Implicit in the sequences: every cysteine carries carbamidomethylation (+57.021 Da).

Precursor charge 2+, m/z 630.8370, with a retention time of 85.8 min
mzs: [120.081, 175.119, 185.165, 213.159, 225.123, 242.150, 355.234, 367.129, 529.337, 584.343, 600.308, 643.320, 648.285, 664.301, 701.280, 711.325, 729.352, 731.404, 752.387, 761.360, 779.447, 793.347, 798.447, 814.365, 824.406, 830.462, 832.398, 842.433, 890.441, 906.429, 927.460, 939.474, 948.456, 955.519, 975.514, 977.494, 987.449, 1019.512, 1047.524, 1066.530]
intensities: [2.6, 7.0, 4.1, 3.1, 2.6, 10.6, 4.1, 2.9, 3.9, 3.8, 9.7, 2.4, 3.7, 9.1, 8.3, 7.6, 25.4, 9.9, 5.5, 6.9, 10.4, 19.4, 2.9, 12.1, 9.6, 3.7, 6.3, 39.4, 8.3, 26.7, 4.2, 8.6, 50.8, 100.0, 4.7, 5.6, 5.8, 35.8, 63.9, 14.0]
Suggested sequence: IQLIENM(ox)LDR [confident, 99%]
Modified residues: oxidation on M7
Chemical formula: C53H93N15O18S
Precursor mass error: +4.0 ppm
Organism: Toxoplasma gondii
Peak annotations: 175.12 = y1, 225.12 = b2-NH3, 242.15 = b2, 355.23 = b3, 600.31 = y5-CH4SO, 664.30 = y5, 729.35 = y6-CH4SO, 793.35 = y6, 842.43 = y7-CH4SO, 906.43 = y7, 955.52 = y8-CH4SO, 1019.51 = y8

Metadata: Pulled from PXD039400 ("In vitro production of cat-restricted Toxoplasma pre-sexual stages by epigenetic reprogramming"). Species in the dataset: Homo sapiens and Toxoplasma gondii RH. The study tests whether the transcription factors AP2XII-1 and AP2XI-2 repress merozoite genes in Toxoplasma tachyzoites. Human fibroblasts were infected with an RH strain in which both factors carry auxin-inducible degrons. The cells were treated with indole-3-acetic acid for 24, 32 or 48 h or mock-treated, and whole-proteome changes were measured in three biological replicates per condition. Proteins were cut into peptides with trypsin. Mass spectrometer: Q Exactive HF.